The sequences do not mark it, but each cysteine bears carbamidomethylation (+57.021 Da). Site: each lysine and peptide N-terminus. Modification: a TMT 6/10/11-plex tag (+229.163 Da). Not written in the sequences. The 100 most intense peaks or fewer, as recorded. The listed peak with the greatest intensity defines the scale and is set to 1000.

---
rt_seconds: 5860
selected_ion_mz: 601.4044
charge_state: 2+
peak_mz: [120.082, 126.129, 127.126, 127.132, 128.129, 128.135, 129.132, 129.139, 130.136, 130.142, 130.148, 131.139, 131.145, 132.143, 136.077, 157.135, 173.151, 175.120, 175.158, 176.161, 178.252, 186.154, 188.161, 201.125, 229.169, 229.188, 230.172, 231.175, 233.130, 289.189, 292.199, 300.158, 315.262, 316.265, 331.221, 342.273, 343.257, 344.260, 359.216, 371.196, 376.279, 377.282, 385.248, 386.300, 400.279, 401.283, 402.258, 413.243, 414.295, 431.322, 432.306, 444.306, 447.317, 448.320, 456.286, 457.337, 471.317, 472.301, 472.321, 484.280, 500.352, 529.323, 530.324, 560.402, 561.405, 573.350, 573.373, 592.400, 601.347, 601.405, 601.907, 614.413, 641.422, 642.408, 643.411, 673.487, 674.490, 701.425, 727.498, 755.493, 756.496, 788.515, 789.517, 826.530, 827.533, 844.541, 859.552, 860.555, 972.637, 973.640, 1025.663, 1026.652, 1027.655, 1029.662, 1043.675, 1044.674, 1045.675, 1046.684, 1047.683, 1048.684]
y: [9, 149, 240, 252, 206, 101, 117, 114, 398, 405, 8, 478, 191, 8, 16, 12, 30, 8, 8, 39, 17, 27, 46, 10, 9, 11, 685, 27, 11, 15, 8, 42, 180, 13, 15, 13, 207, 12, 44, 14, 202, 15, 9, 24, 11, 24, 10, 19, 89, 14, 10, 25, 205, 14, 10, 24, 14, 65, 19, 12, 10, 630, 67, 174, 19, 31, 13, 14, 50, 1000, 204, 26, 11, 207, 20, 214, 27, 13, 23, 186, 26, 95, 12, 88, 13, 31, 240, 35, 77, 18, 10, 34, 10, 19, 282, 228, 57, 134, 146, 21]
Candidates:
- IADILAK 98%
Calculated mass: 1200.7848 Da
Precursor mass error: +7.9 ppm
Intensity explained: 81%
Bond coverage: 6 of 6
Precursor neutral mass: 1200.794 Da
Peak annotations: reporter ion at 126.129, reporter ion at 127.126, reporter ion at 127.132, reporter ion at 128.129, reporter ion at 128.135, reporter ion at 129.132, reporter ion at 129.139, reporter ion at 130.136, reporter ion at 130.142, reporter ion at 130.148, reporter ion at 131.139, reporter ion at 131.145, reporter ion+i at 132.143, intact tag at 230.172, intact tag+i at 231.175, int(ADI) at 300.158, a_1 at 315.262, a_1+i at 316.265, b_1 at 343.257, b_1+i at 344.260, y_1 at 376.279, y_1+i at 377.282, a_2 at 386.300, int(ADIL) at 413.243, b_2 at 414.295, y_2 at 447.317, y_2+i at 448.320, b_3 at 529.323, b_3+i at 530.324, y_3 at 560.402, y_3+i at 561.405, parent-18(2+) at 592.400, parent(2+) at 601.405, parent(2+)+i at 601.907, a_4 at 614.413, b_4 at 642.408, b_4+i at 643.411, y_4 at 673.487, y_4+i at 674.490, a_5 at 727.498, b_5 at 755.493, b_5+i at 756.496, y_5 at 788.515, y_5+i at 789.517, b_6 at 826.530, b_6+i at 827.533, y_6 at 859.552, y_6+i at 860.555

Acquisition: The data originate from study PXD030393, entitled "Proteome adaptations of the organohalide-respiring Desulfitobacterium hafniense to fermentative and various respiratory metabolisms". The origin of the sample is Desulfitobacterium hafniense DCB-2. Sample conditions: strain: DCB-2; material: cells; extract: OFF-Gel peptide fraction; fraction: 01. Protein digestion was performed with trypsin. The measurements used Orbitrap Fusion Lumos as the mass spectrometer and HCD for fragmentation.